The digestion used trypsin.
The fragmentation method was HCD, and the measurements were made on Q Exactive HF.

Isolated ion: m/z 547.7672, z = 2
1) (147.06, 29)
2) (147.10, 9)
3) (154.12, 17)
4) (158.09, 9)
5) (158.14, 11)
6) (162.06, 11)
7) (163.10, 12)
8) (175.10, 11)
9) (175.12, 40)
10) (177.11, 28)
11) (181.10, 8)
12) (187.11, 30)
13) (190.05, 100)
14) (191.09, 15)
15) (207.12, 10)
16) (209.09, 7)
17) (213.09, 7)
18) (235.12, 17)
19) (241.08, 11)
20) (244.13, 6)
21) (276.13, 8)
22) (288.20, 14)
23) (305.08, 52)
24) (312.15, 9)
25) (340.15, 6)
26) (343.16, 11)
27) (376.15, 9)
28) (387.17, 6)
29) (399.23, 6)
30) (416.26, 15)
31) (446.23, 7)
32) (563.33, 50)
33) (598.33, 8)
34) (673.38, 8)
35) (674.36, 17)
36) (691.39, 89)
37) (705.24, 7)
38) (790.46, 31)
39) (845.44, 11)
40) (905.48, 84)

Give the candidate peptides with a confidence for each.
[+42.0106]-M[+15.9949]DVQFQIR
Estimated confidence: very strong, 99%

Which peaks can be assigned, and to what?
m/z 190.05: b1+
m/z 691.39: y5+
m/z 905.48: y7+
m/z 305.08: b2+
m/z 563.33: y4+
m/z 175.12: y1+
m/z 790.46: y6+
m/z 674.36: y5-NH3+
m/z 416.26: y3+
m/z 288.20: y2+
m/z 343.16: int DVQ
m/z 162.06: a1+
m/z 241.08: b2-CH4SO+
m/z 376.15: a3+
m/z 158.09: y1-NH3+
m/z 276.13: int QF
m/z 399.23: y3-NH3+
m/z 340.15: b3-CH4SO+